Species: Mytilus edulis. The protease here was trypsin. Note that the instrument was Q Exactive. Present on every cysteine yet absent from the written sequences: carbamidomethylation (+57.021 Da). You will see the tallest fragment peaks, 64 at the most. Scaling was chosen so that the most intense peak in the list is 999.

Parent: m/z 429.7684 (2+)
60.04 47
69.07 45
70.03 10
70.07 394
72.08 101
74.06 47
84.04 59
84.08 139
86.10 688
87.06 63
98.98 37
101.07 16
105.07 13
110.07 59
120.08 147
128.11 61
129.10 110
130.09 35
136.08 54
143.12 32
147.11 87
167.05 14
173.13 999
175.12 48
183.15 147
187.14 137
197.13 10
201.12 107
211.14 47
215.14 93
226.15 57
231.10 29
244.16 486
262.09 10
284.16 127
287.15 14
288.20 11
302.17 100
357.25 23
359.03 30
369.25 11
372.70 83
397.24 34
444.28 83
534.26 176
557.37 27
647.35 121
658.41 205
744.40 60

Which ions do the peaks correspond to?
147.11 -> y1 +K | 244.16 -> y2 +P | 357.25 -> y3 +L | 444.28 -> y4 +S | 557.37 -> y5 +I | 658.41 -> y6 +T | 201.12 -> b2 +SI | 302.17 -> b3 +T | 129.10 -> y1-H2O | 130.09 -> y1-NH3 | 226.15 -> y2-H2O | 284.16 -> b3-H2O | 397.24 -> b4-H2O | 60.04 -> a1 | 173.13 -> a2 | 183.15 -> LP-CO internal | 187.14 -> IT-CO internal | 197.13 -> IT-H2O internal | 211.14 -> LP internal | 215.14 -> IT internal | 70.07 -> imm. P | 74.06 -> imm. T | 84.08 -> imm. K-NH3 | 86.10 -> imm. L/I

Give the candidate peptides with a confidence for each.
SITISLPK
P(correct): 0.99

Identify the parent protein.
KCTD8_12_16 (MEDL_44680, A0A8S3TDT5), residues 104 to 111.

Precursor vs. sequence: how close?
Since the calculated m/z is 429.7684, the error works out to 0.0 ppm.

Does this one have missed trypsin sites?
Zero missed sites.

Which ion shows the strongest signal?
It is a2 at m/z 173.13: the first 2 residues (SI), charge 1+, minus CO.